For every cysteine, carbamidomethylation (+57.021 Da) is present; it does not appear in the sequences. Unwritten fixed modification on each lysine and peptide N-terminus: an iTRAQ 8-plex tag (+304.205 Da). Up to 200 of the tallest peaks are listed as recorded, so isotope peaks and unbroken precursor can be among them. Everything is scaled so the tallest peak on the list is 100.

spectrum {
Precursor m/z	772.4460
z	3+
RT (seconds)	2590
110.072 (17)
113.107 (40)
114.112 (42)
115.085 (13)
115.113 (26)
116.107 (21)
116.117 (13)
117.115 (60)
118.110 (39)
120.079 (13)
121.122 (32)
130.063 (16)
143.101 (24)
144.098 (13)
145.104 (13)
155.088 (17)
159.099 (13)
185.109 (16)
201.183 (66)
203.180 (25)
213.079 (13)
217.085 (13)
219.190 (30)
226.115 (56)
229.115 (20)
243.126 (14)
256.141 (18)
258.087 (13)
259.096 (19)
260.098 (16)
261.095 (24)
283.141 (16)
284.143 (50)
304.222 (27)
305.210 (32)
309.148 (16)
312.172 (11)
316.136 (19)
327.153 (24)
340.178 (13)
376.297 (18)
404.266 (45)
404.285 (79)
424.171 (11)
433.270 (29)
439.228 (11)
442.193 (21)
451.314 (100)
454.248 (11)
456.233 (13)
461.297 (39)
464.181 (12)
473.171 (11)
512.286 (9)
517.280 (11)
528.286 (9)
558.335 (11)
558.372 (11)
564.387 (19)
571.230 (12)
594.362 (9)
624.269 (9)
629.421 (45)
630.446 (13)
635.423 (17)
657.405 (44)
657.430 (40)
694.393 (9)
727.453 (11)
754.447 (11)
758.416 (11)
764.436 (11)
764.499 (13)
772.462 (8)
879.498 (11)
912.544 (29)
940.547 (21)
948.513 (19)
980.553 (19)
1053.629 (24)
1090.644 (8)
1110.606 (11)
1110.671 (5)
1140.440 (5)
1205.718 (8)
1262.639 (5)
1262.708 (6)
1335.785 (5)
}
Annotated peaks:
- 451.314: y1
- 404.285: b1
- 117.115: reporter
- 114.112: reporter
- 657.430: b4
- 113.107: reporter
- 118.110: reporter
- 461.297: b2
- 305.210: tag ion
- 121.122: reporter
- 115.113: reporter
- 1053.629: b7
- 940.547: b6
- 442.193: internal-PQTD
- 116.107: reporter
- 980.553: y6
- 283.141: internal-GPQ
- 116.117: reporter
- 571.230: internal-PQTDE
- 879.498: y5
- 1262.708: y9
- 1110.671: b8
- 1335.785: b10
Rank 1: VGPVPWLGPQTDEAIK, 99%
Monoisotopic mass: 2314.3146 Da | Matched intensity: 38% | Cleavages seen: 9 of 15 | Observed mass: 2314.316 Da | Stretches of unproven order: P3-V4, P5-W6, P9-Q10, D12-I15

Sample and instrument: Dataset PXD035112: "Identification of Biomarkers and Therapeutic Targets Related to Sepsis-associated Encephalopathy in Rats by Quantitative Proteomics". The specimen is from Rattus norvegicus. Sample details: strain: Sprague-Dawley; material: whole brain tissue; time: 24 h after surgery; mixed groups: cecal ligation and puncture sepsis and sham surgery. Protease for the digest: trypsin. Instrument used: TripleTOF 5600.